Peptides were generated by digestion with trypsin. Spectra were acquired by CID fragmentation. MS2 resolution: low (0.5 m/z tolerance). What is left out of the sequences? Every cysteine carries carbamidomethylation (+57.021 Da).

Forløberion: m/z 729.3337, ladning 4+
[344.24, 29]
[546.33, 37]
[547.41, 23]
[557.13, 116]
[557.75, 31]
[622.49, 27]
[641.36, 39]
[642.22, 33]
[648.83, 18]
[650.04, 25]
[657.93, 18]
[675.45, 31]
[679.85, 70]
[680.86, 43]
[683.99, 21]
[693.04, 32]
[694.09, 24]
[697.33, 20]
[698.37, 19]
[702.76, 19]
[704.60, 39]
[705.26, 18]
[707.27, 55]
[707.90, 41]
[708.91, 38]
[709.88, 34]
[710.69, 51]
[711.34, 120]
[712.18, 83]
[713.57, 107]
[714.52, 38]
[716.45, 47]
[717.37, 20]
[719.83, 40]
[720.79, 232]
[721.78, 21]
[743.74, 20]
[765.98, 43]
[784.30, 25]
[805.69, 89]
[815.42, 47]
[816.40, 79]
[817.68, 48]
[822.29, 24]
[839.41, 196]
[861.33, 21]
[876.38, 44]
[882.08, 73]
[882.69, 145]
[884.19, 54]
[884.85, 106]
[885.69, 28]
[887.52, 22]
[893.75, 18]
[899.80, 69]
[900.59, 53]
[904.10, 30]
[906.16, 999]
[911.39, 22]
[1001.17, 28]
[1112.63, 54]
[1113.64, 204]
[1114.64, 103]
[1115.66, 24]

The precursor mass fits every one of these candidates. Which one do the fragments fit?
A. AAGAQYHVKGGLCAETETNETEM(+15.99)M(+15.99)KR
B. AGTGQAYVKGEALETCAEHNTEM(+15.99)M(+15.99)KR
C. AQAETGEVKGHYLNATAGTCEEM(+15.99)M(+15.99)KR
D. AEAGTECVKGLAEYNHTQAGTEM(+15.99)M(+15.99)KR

C

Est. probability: 99%
Peaks accounted for:
693.04 b13²⁺
765.98 y13²⁺
805.69 y21³⁺
839.41 y22³⁺
904.10 y15²⁺
906.16 y24³⁺
1001.17 y17²⁺